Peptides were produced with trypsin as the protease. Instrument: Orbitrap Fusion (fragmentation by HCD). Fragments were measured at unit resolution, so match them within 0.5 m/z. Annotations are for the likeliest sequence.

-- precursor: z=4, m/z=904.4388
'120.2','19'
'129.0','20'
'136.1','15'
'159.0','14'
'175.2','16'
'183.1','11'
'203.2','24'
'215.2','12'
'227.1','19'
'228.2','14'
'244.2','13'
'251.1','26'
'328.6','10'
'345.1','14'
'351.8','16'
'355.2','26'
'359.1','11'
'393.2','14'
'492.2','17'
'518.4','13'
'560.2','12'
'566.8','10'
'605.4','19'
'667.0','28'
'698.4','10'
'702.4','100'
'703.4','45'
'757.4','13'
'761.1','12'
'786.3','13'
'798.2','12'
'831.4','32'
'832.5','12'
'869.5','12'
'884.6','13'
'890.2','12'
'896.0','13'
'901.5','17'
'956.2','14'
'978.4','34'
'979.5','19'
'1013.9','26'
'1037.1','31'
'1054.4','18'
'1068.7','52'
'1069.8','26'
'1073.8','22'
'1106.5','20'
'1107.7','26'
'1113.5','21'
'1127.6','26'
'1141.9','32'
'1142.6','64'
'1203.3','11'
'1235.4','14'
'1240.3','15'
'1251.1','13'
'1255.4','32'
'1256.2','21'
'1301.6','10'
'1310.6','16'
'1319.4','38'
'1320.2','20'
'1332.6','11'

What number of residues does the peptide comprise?
The peptide has 30 residues.

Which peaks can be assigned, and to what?
175.2: y1
345.1: y3
492.2: y4
605.4: y5
702.4: y6
351.8: y6++
831.4: y7
978.4: y8
1106.5: y9
1235.4: y10
1332.6: y11
667.0: y11++
1240.3: y21++
1037.1: y26+++
393.2: b3
890.2: b15++
1068.7: b18++
1141.9: b19++
1255.4: b21++
1319.4: b22++
560.2: b5-NH3
251.1: a2
703.4: y6 isotope
832.5: y7 isotope
979.5: y8 isotope

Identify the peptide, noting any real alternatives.
FMNLAFQHM[+15.9949]ADTAERLNEFPEQFEPLFGLR 95%